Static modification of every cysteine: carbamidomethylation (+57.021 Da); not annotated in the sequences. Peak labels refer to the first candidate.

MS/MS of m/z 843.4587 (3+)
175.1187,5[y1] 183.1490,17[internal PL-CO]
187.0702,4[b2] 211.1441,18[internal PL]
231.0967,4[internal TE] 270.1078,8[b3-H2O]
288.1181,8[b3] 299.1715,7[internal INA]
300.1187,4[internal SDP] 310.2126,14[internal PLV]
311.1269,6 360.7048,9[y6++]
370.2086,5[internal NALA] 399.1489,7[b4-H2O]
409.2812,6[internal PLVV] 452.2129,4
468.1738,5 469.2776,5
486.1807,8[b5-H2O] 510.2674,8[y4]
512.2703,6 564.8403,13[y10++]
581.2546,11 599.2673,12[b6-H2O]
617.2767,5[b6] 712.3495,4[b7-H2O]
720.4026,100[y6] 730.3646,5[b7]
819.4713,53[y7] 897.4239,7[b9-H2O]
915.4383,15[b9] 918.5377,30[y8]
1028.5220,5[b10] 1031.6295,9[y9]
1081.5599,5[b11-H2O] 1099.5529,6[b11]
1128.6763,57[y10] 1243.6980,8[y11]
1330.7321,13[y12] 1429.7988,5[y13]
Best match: DATESIINALAVSDPLVVPLSFTR
Assignment confidence: 0.99
Mass error: +0.4 ppm
Matched intensity: 93%
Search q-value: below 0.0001
Observed mass: 2527.354 Da

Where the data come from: Species listed for the study: Escherichia coli and Bacillus subtilis subsp. subtilis 6051-HGW. Sample conditions: strain: K12; material: cells; medium: M9 minimal medium with glucose; treatment: glucose-2-13C labeling; dose: 0% 13C2 glucose (natural abundance). The proteins had been digested by trypsin. Fragmentation by HCD; spectra measured on Q Exactive Plus.